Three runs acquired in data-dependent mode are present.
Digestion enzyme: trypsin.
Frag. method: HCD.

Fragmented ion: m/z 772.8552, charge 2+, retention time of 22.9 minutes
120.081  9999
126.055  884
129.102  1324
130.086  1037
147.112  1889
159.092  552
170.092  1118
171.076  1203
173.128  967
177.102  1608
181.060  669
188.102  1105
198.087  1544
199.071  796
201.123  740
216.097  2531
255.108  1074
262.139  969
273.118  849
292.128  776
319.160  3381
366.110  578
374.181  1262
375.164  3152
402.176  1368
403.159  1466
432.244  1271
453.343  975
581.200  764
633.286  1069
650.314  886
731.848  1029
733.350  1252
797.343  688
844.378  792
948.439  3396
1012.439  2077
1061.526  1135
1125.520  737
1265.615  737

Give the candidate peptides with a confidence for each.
{"QSGFLSQM(ox)W(diox)IGDK": "90%"}

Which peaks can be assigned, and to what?
| m/z | ion |
|---|---|
| 120.081 | imm. F |
| 129.102 | y1-H2O |
| 130.086 | y1-NH3 |
| 147.112 | y1 |
| 159.092 | imm. W |
| 173.128 | internal-LS-CO |
| 188.102 | a2 |
| 198.087 | b2-H2O |
| 199.071 | b2-NH3 |
| 201.123 | internal-LS |
| 216.097 | b2 |
| 255.108 | b3-H2O |
| 262.139 | y2 |
| 273.118 | b3 |
| 292.128 | internal-SGF |
| 319.160 | y3 |
| 366.110 | internal-M(ox)W(diox) |
| 402.176 | b4-H2O |
| 403.159 | b4-NH3 |
| 432.244 | y4 |
| 581.200 | internal-SQM(ox)W(diox) |
| 633.286 | y5-NH3 |
| 650.314 | y5 |
| 733.350 | y6-CH4SO |
| 797.343 | y6 |
| 948.439 | y8-CH4SO |
| 1012.439 | y8 |
| 1061.526 | y9-CH4SO |
| 1125.520 | y9 |
| 1265.615 | y11-CH4SO |

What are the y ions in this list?
y1, y2, y3, y4, y5, y6, y8 and y9.

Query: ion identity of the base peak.
m/z 120.081: imm. F, the immonium ion of phenylalanine.